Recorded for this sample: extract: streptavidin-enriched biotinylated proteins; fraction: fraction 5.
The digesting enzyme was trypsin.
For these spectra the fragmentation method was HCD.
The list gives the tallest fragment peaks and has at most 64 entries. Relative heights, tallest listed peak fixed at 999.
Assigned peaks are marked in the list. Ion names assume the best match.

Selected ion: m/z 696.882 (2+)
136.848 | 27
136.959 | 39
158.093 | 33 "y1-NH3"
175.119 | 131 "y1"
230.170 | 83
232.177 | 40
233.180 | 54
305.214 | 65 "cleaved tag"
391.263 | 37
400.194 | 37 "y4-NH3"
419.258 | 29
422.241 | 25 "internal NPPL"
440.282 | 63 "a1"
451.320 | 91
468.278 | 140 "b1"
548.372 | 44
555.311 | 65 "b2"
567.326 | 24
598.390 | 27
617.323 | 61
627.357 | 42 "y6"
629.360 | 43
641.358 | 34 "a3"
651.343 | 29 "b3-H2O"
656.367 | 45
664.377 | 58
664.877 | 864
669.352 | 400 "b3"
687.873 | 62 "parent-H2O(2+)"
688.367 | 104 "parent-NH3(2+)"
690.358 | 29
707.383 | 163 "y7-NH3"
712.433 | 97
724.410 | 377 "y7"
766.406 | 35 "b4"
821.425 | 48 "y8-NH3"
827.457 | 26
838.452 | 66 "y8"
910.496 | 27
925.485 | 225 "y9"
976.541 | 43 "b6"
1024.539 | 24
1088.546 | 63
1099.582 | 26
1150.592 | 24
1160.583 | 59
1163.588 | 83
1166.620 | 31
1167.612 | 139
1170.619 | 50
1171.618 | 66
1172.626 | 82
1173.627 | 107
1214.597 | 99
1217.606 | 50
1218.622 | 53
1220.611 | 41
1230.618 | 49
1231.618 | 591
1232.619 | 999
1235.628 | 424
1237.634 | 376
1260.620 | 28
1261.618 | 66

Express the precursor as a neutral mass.
The m/z less the proton mass (1.00728), all multiplied by 2, is 1391.749 Da.

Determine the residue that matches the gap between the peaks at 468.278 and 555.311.
A gap of 87.033 fits serine (S), residue mass 87.032.

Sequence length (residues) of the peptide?
Number of residues: 10.

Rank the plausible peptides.
(tmtpro)-YSNPPLNGAR
Probability: 99%
Alternatives: none in contention

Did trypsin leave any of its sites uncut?
No, none.

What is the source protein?
Aspartate aminotransferase, mitochondrial (Got2, P05202), residues 316 to 325.

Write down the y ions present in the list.
y1, y6, y7, y8 and y9.